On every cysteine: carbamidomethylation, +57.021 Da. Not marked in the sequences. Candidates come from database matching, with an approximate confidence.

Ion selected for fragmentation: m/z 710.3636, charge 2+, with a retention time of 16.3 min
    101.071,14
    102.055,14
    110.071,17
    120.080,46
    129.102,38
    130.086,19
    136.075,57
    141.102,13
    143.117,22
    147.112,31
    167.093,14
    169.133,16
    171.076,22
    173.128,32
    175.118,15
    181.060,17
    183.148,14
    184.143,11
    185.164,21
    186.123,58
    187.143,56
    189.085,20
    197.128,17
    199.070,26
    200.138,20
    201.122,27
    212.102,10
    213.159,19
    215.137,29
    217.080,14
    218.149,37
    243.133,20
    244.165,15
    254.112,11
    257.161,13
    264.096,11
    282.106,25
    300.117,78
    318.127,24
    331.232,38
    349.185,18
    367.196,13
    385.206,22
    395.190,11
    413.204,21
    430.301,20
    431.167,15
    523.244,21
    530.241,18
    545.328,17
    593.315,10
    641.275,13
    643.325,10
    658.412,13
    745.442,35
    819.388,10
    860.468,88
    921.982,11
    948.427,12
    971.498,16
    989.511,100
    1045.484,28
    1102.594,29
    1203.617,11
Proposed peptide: ESTLEDSLDVIAK
Confidence in the match: near certain, 99%
Close rivals: n/a
Chemical formula: C60H102N14O25
Calculated monoisotopic mass: 1418.7141 Da
Mass error: -1.0 ppm
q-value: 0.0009
Protein match: Citrate synthase, mitochondrial (cs, Q553V1)
Protein positions: 187-199
Protein's organism: Dictyostelium discoideum
Precursor neutral mass: 1418.713 Da
Cleavage: one end was not made by the enzyme
Residues whose order the peaks leave open: E1-S2
Interpreted peaks:
    101.071,14 (unassigned)
    102.055,14 (a1)
    110.071,17 (unassigned)
    120.080,46 (unassigned)
    129.102,38 (y1-H2O)
    130.086,19 (y1-NH3)
    136.075,57 (unassigned)
    141.102,13 (unassigned)
    143.117,22 (unassigned)
    147.112,31 (y1)
    167.093,14 (unassigned)
    169.133,16 (unassigned)
    171.076,22 (unassigned)
    173.128,32 (unassigned)
    175.118,15 (unassigned)
    181.060,17 (unassigned)
    183.148,14 (unassigned)
    184.143,11 (unassigned)
    185.164,21 (int VI-CO)
    186.123,58 (unassigned)
    187.143,56 (int TL-CO)
    189.085,20 (a2)
    197.128,17 (int TL-H2O)
    199.070,26 (b2-H2O)
    200.138,20 (y2-H2O)
    201.122,27 (y2-NH3)
    212.102,10 (unassigned)
    213.159,19 (int VI)
    215.137,29 (int TL)
    217.080,14 (b2)
    218.149,37 (y2)
    243.133,20 (int LE)
    244.165,15 (unassigned)
    254.112,11 (unassigned)
    257.161,13 (unassigned)
    264.096,11 (unassigned)
    282.106,25 (unassigned)
    300.117,78 (b3-H2O)
    318.127,24 (b3)
    331.232,38 (y3)
    349.185,18 (unassigned)
    367.196,13 (unassigned)
    385.206,22 (unassigned)
    395.190,11 (unassigned)
    413.204,21 (b4-H2O)
    430.301,20 (y4)
    431.167,15 (unassigned)
    523.244,21 (unassigned)
    530.241,18 (unassigned)
    545.328,17 (y5)
    593.315,10 (y11-H2O²⁺)
    641.275,13 (unassigned)
    643.325,10 (unassigned)
    658.412,13 (y6)
    745.442,35 (y7)
    819.388,10 (unassigned)
    860.468,88 (y8)
    921.982,11 (unassigned)
    948.427,12 (unassigned)
    971.498,16 (y9-H2O)
    989.511,100 (y9)
    1045.484,28 (unassigned)
    1102.594,29 (y10)
    1203.617,11 (unassigned)

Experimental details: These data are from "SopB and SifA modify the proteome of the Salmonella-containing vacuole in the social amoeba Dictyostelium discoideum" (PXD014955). The study covers Dictyostelium discoideum and Salmonella enterica subsp. enterica serovar Typhimurium str. 14028S. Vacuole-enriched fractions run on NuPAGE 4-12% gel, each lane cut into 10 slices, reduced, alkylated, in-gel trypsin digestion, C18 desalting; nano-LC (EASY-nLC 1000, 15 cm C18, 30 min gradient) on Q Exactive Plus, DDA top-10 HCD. Conditions of this sample: fraction: gel slice 6. Protease: trypsin. Fragmented by HCD.